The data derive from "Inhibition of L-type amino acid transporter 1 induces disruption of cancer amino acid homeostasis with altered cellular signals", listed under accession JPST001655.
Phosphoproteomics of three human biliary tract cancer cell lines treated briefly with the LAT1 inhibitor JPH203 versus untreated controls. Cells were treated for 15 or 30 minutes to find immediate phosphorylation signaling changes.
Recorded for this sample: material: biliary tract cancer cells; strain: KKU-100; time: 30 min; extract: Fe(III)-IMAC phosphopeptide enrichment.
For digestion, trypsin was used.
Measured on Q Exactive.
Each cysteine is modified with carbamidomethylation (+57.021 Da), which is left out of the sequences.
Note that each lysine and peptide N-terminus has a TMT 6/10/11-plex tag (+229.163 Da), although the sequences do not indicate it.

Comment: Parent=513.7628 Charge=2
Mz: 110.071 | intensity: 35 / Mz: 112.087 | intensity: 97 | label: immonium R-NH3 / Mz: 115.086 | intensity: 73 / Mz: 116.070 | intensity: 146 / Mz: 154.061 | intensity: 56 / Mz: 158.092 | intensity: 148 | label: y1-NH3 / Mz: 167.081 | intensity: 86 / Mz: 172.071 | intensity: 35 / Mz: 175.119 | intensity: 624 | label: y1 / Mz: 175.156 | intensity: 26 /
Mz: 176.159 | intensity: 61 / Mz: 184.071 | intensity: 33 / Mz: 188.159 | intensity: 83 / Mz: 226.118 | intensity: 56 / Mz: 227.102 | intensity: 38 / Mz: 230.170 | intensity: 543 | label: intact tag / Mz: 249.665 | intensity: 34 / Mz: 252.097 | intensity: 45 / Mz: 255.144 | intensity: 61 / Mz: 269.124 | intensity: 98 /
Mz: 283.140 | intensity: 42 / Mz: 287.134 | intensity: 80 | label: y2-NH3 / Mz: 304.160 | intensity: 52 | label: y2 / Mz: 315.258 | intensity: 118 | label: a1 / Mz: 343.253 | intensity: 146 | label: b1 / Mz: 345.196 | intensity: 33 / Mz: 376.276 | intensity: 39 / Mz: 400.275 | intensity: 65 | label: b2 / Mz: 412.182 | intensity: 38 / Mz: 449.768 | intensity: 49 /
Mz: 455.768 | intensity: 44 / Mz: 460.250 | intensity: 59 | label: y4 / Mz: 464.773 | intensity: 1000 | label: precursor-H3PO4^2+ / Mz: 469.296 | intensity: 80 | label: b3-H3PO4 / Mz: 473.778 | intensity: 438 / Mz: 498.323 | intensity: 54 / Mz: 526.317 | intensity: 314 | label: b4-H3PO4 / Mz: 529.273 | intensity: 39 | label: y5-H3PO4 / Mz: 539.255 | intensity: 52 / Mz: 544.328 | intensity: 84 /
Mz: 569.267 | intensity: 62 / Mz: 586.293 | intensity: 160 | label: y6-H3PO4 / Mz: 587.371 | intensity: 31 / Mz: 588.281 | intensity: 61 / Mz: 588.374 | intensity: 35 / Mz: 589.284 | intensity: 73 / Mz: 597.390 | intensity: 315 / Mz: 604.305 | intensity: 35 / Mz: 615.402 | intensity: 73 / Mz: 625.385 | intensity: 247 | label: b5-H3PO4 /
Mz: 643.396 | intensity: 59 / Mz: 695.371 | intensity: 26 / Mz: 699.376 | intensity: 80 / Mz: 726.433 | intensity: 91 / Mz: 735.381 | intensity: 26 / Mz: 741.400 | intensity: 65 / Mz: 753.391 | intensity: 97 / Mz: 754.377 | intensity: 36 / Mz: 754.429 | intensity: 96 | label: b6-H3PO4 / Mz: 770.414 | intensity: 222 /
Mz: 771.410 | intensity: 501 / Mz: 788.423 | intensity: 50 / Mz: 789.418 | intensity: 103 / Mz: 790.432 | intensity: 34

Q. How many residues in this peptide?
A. Peptide length = 7 residues.

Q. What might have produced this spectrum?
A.
  IGS[Phospho]GVER (0.99)

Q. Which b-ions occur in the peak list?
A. b1 and b2.

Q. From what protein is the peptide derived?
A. Heterogeneous nuclear ribonucleoprotein M (HNRNPM, P52272), residues 479 to 485.

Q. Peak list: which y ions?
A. y1, y2 and y4.